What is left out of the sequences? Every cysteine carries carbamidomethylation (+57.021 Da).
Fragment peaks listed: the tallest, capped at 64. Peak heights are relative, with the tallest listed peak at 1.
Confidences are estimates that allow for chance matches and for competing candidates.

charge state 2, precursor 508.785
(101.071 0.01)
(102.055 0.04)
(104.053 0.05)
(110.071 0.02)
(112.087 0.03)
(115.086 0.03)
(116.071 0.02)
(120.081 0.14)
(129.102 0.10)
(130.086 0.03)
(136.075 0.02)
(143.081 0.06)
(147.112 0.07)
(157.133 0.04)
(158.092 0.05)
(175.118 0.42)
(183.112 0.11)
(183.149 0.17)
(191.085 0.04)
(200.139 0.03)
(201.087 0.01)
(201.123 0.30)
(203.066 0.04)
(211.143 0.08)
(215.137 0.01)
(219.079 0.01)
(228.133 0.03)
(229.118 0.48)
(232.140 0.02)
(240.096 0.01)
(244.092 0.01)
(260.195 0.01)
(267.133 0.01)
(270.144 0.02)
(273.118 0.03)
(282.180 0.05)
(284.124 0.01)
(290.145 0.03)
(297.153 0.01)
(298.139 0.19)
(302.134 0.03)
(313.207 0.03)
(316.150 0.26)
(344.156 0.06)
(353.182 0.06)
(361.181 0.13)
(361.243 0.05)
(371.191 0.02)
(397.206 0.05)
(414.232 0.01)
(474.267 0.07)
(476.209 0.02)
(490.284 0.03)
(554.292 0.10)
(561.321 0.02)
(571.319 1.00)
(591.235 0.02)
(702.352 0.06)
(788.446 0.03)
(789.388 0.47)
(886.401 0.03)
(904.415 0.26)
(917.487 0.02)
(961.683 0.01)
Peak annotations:
ion	m/z
immonium E	102.055
y1-H2O	129.102
y1-NH3	130.086
y1	147.112
a2	201.123
b2	229.118
y2	260.195
y3	361.243
y4	490.284
y5	561.321
y7	788.446
y8	917.487
Assignment: VENLAETIK - almost certain, 99%
Molecular formula: C44H77N11O16
Theoretical neutral mass: 1015.5550 Da
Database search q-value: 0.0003
Source protein: DNA repair protein RadA (radA, A0AA87TFH8)
Position in protein: 453-461
Measured neutral mass: 1015.555 Da
Order taken from the database: N3-L4
Likely also present: IDSMPIADR/2 at m/z 509.26, with y1 175.118, y2 290.145, b3 316.150, y3 361.181, y4 474.267, y5 571.319, y6 702.352, y7 789.388, y8 904.415

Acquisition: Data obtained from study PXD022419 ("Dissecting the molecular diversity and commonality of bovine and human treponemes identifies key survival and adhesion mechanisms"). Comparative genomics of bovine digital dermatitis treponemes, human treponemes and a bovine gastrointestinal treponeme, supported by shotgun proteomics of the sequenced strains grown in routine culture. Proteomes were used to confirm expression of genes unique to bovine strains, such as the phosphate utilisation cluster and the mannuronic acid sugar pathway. Digestion of the proteins employed trypsin. Instrument of acquisition: Q Exactive.